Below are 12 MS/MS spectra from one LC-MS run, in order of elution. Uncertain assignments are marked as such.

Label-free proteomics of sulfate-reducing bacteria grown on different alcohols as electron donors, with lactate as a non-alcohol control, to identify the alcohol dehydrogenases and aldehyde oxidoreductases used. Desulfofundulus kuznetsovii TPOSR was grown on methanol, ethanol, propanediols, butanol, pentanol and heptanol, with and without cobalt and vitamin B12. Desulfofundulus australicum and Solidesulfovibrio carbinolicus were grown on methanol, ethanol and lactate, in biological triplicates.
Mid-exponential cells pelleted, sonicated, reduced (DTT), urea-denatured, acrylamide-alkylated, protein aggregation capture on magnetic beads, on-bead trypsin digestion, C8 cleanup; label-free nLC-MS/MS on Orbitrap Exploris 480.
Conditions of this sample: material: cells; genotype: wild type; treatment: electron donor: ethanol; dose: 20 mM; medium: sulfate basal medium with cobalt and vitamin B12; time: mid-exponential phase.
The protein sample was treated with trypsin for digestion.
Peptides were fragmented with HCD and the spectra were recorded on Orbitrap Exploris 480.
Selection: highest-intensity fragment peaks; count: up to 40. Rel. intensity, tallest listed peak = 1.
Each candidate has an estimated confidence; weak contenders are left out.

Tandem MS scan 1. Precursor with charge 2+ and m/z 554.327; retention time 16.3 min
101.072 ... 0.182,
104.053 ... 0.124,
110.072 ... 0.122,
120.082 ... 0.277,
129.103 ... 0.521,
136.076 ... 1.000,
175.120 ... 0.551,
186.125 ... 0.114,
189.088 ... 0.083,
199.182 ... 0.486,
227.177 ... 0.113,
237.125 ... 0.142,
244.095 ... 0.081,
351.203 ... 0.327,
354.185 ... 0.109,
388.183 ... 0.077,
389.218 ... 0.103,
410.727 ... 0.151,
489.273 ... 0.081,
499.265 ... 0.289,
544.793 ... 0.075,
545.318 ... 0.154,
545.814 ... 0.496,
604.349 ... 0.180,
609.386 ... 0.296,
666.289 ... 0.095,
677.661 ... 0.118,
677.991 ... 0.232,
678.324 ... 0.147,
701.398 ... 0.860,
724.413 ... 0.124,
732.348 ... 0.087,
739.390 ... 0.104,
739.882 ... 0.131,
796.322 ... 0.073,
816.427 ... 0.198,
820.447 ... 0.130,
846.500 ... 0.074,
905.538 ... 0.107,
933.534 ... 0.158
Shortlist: {"LNRDHALIR": "98%"}
Calculated monoisotopic mass: 1106.6309 Da; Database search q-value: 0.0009; Protein: Chaperone protein HtpG (htpG, A0A4P6HHB8); Neutral mass: 1106.639 Da; Termini: one end was not made by the enzyme
Annotation: {"y1+": 175.120, "y5+": 609.386, "y6+": 724.413, "b4+": 499.265, "b6++": 354.185, "b7+": 820.447, "b7++": 410.727, "b8+": 933.534, "y8-NH3++": 489.273, "a8+": 905.538, "precursor-H2O++": 545.318, "precursor-NH3++": 545.814, "imm. H": 110.072}

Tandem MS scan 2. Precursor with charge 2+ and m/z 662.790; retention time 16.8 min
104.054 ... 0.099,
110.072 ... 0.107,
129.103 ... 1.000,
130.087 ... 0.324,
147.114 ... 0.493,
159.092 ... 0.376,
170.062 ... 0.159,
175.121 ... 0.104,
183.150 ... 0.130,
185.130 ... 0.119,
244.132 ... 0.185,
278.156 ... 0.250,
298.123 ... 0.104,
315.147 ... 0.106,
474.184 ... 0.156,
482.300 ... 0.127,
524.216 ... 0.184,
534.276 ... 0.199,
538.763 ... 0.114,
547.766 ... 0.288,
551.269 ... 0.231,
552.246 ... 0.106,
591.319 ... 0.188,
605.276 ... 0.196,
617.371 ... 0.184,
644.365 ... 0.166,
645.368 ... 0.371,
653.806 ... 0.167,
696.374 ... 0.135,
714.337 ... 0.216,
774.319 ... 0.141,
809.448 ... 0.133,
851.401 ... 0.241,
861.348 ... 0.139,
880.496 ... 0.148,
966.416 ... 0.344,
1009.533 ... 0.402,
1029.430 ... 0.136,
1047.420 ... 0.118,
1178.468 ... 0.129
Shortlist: {"DDKDHYSWMK": "99%"}
Calculated monoisotopic mass: 1323.5554 Da; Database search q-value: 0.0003; Protein: Periplasmic [NiFe] hydrogenase large subunit (C3Y92_13770, A0A4V0YR16); Neutral mass: 1323.565 Da; Termini: one end was not made by the enzyme
Annotation: {"y1+": 147.114, "y2+": 278.156, "y4+": 551.269, "y5+": 714.337, "y6+": 851.401, "y7+": 966.416, "y8++": 547.766, "y9++": 605.276, "b4+": 474.184, "b6+": 774.319, "b7+": 861.348, "b8+": 1047.420, "b8++": 524.216, "b9+": 1178.468, "y1-H2O+": 129.103, "y1-NH3+": 130.087, "y8-H2O++": 538.763, "b8-H2O+": 1029.430, "internal DK": 244.132, "imm. M": 104.054, "imm. H": 110.072, "imm. W": 159.092}

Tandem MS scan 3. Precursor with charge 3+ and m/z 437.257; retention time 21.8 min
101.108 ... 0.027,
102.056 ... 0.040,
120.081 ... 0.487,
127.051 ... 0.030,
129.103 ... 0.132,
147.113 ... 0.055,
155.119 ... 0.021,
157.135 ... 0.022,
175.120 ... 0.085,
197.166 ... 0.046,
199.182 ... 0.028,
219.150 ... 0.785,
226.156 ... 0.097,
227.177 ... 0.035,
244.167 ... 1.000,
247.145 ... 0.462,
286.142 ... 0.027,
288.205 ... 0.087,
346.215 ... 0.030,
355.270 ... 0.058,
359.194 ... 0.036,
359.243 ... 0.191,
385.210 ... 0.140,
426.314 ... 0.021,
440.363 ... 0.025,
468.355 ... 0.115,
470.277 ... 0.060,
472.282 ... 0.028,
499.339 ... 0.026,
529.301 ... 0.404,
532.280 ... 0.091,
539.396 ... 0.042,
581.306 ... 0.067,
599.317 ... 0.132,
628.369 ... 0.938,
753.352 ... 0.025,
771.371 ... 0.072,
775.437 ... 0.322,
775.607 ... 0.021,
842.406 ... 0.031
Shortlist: {"KLLLAGDEE(-h2o)ALR": "70%", "KLLLAGDE(-h2o)EALR": "20%"}
The peaks do not settle the modification site.
Protein: Uncharacterized protein (C3Y92_01315, A0A4P6HLI5); Neutral mass: 1308.749 Da
Annotation for the first candidate: {"y1+": 175.120, "y2+": 288.205, "y3+": 359.243, "y4+": 470.277, "y5+": 599.317, "y7+": 771.371, "y8+": 842.406, "b3+": 355.270, "b4+": 468.355, "b5+": 539.396, "y5-H2O+": 581.306, "y7-H2O+": 753.352, "a1+": 101.108, "a4+": 440.363, "imm. E": 102.056}

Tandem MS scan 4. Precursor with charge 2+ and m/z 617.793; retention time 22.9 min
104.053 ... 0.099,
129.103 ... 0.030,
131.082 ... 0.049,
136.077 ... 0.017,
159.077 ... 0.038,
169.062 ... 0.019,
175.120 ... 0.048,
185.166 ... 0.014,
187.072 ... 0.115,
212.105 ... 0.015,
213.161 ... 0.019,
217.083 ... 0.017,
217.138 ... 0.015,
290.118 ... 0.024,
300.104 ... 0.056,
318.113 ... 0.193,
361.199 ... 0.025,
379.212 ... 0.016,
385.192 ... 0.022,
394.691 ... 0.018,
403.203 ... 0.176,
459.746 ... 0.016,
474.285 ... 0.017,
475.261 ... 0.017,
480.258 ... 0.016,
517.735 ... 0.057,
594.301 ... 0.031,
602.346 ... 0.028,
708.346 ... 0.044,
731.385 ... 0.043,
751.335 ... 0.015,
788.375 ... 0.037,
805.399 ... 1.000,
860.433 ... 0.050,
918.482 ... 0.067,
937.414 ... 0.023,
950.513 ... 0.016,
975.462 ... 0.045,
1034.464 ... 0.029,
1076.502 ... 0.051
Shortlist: {"SATDEEQLWR": "90%"}
Calculated monoisotopic mass: 1233.5626 Da; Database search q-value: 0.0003; Protein: Mechanosensitive ion channel protein (C3Y92_12875, A0A4P6HLP7); Neutral mass: 1233.571 Da; Termini: one end was not made by the enzyme
Annotation: {"y1+": 175.120, "y2+": 361.199, "y3+": 474.285, "y4+": 602.346, "y5+": 731.385, "y6+": 860.433, "y7+": 975.462, "y8+": 1076.502, "b2+": 159.077, "a2+": 131.082}

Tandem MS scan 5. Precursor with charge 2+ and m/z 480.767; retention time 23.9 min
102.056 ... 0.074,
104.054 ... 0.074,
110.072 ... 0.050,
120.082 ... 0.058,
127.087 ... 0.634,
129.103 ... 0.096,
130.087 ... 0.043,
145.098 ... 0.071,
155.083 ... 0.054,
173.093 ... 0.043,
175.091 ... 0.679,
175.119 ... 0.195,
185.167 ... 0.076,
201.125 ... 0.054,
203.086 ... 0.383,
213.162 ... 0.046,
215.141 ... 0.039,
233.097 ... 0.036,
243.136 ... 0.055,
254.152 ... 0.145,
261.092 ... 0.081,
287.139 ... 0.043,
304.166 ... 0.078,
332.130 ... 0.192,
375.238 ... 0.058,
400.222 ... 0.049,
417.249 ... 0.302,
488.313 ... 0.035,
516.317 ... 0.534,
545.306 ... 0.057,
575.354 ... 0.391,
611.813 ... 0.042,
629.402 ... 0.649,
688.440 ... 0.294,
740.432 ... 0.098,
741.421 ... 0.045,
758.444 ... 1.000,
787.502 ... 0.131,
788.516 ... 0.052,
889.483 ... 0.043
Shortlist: {"AMELVIER": "99%"}
Calculated monoisotopic mass: 959.5110 Da; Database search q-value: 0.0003; Protein: UDP-N-acetylglucosamine pyrophosphorylase (C3Y92_20495, A0A4P6HQQ7); Neutral mass: 959.519 Da
Annotation: {"y1+": 175.119, "y2+": 304.166, "y3+": 417.249, "y4+": 516.317, "y5+": 629.402, "y6+": 758.444, "y7+": 889.483, "b2+": 203.086, "b3+": 332.130, "y2-NH3+": 287.139, "y3-NH3+": 400.222, "y6-H2O+": 740.432, "y6-NH3+": 741.421, "a2+": 175.091, "internal LV-CO": 185.167, "internal LV": 213.162, "internal EL-CO": 215.141, "internal ME-CO": 233.097, "internal EL": 243.136, "internal ME": 261.092, "imm. E": 102.056, "imm. M": 104.054}

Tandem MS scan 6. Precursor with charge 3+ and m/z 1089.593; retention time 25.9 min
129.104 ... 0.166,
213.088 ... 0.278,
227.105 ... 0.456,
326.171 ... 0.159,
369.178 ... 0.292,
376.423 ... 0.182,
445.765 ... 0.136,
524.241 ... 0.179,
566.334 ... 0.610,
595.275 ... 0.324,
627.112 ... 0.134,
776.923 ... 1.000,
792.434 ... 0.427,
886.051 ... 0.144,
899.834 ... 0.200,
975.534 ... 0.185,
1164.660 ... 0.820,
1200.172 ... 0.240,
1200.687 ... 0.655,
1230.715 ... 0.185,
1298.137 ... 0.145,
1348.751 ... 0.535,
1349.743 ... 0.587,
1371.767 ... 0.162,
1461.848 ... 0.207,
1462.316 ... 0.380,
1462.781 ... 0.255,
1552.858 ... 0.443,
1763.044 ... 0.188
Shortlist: {"ETLPEPAEAPATPAKPIPPEPVAAVPEPPQPK isolated at M+1": "60%", "other": "40%"}
Neutral mass: 3265.757 Da (M+1 peak)
Annotation: {"y5+": 566.334, "y7+": 792.434, "y15+": 1552.858, "y15++": 776.923, "y23++": 1164.660, "y24++": 1200.172, "y27++": 1348.751, "y1-H2O+": 129.104, "b2-H2O+": 213.088, "b3-H2O+": 326.171, "internal PE": 227.105, "internal PAEA": 369.178, "internal PEPAE": 524.241, "internal PEPAEA": 595.275}

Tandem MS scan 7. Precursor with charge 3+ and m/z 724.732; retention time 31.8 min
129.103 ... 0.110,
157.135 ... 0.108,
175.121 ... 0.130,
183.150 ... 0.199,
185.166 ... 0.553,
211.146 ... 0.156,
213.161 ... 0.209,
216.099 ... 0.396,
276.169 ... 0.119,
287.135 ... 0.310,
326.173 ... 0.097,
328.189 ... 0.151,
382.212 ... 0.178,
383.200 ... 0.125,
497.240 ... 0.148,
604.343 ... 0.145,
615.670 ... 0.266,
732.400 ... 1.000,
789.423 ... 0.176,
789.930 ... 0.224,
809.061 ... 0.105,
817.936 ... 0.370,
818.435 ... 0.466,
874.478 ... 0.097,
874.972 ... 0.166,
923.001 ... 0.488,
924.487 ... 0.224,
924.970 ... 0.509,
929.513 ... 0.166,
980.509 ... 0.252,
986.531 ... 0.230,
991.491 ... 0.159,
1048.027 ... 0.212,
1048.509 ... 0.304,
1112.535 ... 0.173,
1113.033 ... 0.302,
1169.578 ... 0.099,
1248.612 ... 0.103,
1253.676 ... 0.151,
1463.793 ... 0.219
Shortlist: {"VIDPLGNPID(-h2o)GLGPVEAKETR": "85%", "other": "15%"}
Calculated monoisotopic mass: 2171.1586 Da; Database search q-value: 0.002; Protein: ATP synthase subunit alpha (atpA, A0A4P6HP40); Neutral mass: 2171.174 Da
Annotation: {"y1+": 175.121, "y2+": 276.169, "y5+": 604.343, "y8+": 929.513, "y9+": 986.531, "y14+": 1463.793, "y14++": 732.400, "y15++": 789.423, "y16++": 817.936, "y17++": 874.478, "y18++": 923.001, "y18+++": 615.670, "y19++": 980.509, "b2+": 213.161, "b3+": 328.189, "a2+": 185.166, "internal PL-CO": 183.150, "internal PL": 211.146, "internal IDP": 326.173, "internal PLGN": 382.212, "y15++ 13C": 789.930, "y16++ 13C": 818.435, "y17++ 13C": 874.972}

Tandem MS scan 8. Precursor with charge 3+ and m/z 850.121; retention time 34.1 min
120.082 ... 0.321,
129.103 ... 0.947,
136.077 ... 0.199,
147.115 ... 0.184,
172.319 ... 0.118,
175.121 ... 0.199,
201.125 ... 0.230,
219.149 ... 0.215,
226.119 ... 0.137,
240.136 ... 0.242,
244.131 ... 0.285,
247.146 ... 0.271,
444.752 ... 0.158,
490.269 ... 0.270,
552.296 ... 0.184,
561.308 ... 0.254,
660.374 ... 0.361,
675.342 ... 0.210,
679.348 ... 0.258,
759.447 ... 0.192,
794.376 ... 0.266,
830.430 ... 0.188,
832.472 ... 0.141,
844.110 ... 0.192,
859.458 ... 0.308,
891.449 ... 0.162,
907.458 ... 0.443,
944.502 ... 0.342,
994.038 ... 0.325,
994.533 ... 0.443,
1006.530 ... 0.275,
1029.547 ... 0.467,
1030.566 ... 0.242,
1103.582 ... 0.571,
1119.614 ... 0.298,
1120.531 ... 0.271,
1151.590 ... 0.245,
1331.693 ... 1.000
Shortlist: {"VFDKAVVEAEKPDLVIDEFVER isolated at M+1": "99%"}
Calculated monoisotopic mass: 2546.3268 Da; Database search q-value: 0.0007; Protein: AlgX/AlgJ SGNH hydrolase-like domain-containing protein (C3Y92_03035, A0A4P6HK88); Neutral mass: 2547.341 Da (M+1 peak)
Annotation: {"y1+": 175.121, "y5+": 679.348, "y6+": 794.376, "y7+": 907.458, "y8+": 1006.530, "y9+": 1119.614, "y11+": 1331.693, "y14++": 830.430, "y16++": 944.502, "y17++": 994.038, "y18++": 1029.547, "b2+": 247.146, "b4+": 490.269, "b5+": 561.308, "b6+": 660.374, "b7+": 759.447, "b8++": 444.752, "a2+": 219.149, "precursor-NH3+++": 844.110, "internal DK": 244.131, "imm. F": 120.082, "y17++ 13C": 994.533}

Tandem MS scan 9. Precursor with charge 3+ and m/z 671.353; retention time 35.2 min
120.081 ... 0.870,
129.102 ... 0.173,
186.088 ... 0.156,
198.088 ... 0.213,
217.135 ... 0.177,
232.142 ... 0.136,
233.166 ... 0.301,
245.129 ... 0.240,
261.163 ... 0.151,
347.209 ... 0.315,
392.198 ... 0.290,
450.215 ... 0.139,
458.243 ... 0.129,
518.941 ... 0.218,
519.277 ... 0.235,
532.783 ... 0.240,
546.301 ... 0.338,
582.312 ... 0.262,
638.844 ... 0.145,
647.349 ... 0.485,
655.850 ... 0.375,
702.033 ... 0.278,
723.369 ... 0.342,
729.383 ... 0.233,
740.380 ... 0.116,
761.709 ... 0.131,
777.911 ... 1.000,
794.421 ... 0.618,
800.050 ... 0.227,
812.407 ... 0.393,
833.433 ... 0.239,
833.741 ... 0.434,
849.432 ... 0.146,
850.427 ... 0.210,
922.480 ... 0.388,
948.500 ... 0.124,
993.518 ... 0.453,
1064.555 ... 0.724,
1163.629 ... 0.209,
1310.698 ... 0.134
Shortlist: {"FLS(-h2o)QPFFVAAQFTGKEGR": "90%"}
Calculated monoisotopic mass: 2011.0316 Da; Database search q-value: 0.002; Protein: ATP synthase subunit beta (atpD, A0A4P6I4U9); Neutral mass: 2011.037 Da
Annotation: {"y2+": 232.142, "y5+": 546.301, "y6+": 647.349, "y7+": 794.421, "y8+": 922.480, "y9+": 993.518, "y10+": 1064.555, "y10++": 532.783, "y11+": 1163.629, "y11++": 582.312, "y12+": 1310.698, "y12++": 655.850, "y13++": 729.383, "y14++": 777.911, "b2+": 261.163, "b4+": 458.243, "b7+": 849.432, "b8+": 948.500, "y15-NH3++": 833.433, "a2+": 233.166, "internal S(-h2o)Q": 198.088, "internal PF-CO": 217.135, "internal PF": 245.129, "internal PFF": 392.198, "imm. F": 120.081}

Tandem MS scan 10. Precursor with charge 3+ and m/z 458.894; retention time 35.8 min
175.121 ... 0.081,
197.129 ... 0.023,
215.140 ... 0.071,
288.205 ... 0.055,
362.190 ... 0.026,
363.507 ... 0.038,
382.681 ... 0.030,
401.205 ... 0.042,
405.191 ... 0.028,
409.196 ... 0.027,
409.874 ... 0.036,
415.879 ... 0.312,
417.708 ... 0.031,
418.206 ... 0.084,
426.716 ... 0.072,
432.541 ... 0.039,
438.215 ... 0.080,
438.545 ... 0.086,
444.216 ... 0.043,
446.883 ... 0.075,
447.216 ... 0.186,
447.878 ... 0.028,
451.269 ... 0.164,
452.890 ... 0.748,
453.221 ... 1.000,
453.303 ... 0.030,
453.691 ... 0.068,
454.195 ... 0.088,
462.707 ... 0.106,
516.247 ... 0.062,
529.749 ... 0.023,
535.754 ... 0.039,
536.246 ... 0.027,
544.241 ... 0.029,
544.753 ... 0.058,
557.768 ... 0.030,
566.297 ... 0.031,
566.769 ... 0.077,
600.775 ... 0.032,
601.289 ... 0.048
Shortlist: none found
Neutral mass: 1373.660 Da

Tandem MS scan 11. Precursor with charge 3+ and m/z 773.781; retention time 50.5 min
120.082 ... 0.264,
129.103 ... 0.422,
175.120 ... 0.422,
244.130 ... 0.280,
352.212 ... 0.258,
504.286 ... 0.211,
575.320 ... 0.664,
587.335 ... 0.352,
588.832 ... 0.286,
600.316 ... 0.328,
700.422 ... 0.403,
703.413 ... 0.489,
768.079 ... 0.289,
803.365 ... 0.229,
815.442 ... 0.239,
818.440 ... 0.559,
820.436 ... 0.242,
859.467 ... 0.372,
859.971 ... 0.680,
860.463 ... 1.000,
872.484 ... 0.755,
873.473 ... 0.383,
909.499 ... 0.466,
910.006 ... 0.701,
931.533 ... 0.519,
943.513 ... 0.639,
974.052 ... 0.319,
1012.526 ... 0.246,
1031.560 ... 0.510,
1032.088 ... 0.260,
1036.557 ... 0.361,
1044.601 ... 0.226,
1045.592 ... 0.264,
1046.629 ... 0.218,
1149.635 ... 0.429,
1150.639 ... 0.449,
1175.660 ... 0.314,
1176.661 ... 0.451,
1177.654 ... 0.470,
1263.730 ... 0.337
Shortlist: {"EILLHDAPFLLLAGDIPLAMR isolated at M+1": "90%"}
Calculated monoisotopic mass: 2317.2868 Da; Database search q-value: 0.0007; Protein: Phosphatase (C3Y92_15255, A0A4P6HMS8); Neutral mass: 2318.321 Da (M+1 peak)
Annotation: {"y1+": 175.120, "y5+": 587.335, "y6+": 700.422, "y7+": 815.442, "y8+": 872.484, "y9+": 943.513, "b9+": 1036.557, "b10+": 1149.635, "b10++": 575.320, "imm. F": 120.082, "b10+ 13C": 1150.639}

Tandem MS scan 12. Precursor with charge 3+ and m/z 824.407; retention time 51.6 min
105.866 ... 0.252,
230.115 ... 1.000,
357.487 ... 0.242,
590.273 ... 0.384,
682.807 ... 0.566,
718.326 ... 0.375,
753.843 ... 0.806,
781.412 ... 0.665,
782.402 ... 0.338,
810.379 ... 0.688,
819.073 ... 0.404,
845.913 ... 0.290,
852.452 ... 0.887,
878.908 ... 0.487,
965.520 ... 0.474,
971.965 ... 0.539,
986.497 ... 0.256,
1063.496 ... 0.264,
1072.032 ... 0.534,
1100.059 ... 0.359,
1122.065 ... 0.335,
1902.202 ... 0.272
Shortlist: {"TQVTVSVPAEEANAALASAVAMFR plus a calcium ion in place of two protons (+37.947 Da), site not determined": "40%", "other": "60%"}
Neutral mass: 2470.199 Da
Annotation: {"y7+": 781.412, "y8+": 852.452, "y9+": 965.520, "y17++": 878.908, "y19++": 971.965, "y21++": 1072.032, "b2+": 230.115, "y21-NH3++": 1063.496}